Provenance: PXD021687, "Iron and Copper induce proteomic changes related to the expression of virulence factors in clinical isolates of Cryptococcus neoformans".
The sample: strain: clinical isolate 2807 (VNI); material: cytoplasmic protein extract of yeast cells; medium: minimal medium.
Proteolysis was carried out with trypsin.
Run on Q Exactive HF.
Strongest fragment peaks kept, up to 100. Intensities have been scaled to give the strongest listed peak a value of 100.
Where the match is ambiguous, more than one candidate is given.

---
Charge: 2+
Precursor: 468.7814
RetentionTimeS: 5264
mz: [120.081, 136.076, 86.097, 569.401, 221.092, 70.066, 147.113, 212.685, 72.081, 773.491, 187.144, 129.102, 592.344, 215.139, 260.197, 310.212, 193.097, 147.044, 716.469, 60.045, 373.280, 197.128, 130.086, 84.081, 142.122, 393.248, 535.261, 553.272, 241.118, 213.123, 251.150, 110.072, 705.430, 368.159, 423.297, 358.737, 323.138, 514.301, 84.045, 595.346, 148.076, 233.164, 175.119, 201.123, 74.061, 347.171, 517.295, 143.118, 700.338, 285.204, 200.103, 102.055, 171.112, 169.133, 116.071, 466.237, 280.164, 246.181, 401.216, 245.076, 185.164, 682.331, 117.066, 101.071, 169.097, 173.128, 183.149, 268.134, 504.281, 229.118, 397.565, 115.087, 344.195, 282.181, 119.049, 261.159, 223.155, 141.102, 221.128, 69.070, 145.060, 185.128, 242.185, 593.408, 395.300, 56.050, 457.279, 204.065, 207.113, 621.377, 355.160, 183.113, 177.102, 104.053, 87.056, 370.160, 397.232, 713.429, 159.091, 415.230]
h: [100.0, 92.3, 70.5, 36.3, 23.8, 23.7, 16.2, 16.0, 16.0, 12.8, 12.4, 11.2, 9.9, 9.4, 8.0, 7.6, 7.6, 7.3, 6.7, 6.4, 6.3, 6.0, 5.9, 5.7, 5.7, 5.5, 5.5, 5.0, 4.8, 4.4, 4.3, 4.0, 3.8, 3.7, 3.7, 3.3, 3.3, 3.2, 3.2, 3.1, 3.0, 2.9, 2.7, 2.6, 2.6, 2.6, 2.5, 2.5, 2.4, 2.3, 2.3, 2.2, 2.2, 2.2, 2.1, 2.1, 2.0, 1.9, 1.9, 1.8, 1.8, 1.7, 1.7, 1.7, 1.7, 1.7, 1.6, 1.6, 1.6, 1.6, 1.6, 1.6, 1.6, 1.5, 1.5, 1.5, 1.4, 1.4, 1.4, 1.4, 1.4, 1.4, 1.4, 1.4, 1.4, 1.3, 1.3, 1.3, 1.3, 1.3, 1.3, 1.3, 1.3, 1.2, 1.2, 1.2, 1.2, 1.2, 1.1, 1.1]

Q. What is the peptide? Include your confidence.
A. YGFPVIIK
Reliability: very high
Close rivals: none

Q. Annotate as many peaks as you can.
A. y1 147.11, y2 260.20, y3 373.28, y5 569.40, y5 2+ 285.20, y6 716.47, y6 2+ 358.74, y7 773.49, b2 221.09, b3 368.16, y1-H2O 129.10, y1-NH3 130.09, y2-H2O 242.19, a2 193.10, internal PV-CO 169.13, internal PV 197.13, internal PVI 310.21, internal FPV 344.20, internal GFPV 401.22, internal PVII 423.30, internal FPVI 457.28, imm. P 70.07, imm. V 72.08, imm. K-NH3 84.08, imm. L/I 86.10, imm. F 120.08, imm. Y 136.08

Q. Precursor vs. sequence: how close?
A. The theoretical value, m/z 468.7813, yields a relative error of +0.2 ppm.

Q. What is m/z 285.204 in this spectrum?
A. The signal at m/z 285.204 corresponds to y5 2+, namely the last 5 residues (PVIIK), charge 2+.

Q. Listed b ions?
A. b2 and b3.

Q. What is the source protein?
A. Pyruvate carboxylase (CNAG_05907, J9VP17), residues 204 to 211.